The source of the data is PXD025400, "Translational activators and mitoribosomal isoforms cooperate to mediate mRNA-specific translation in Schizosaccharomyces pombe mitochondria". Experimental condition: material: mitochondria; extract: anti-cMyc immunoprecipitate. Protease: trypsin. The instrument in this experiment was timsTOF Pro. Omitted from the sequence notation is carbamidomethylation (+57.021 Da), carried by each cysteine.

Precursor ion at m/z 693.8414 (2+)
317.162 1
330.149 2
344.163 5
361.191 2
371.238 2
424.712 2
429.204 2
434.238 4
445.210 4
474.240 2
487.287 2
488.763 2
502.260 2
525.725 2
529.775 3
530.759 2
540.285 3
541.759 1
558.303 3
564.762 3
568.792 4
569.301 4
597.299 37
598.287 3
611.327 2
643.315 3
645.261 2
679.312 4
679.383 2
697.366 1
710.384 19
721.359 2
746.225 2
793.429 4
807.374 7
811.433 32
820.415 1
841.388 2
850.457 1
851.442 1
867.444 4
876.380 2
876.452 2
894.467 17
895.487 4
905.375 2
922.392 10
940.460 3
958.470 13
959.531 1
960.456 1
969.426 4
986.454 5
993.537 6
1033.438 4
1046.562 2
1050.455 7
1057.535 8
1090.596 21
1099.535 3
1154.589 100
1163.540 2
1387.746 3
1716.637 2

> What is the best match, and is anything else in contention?
TMPVM(+15.99)TIYTASR (99%)

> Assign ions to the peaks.
434.238,y4
597.299,y5
710.384,y6
811.433,y7
958.470,y8
1057.535,y9
1154.589,y10
643.315,y11++
330.149,b3
793.429,y7-H2O
894.467,y8-CH4SO
940.460,y8-H2O
993.537,y9-CH4SO
1090.596,y10-CH4SO
568.792,y10-H2O++
344.163,PVM(+15.99) internal
445.210,PVM(+15.99)T internal
721.359,PVM(+15.99)TIY internal

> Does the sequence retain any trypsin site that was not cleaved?
Zero.

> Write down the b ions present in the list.
b3.

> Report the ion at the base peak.
The peak at m/z 1154.589 is the ion y10, which here means the last 10 residues (PVMTIYTASR), charge 1+.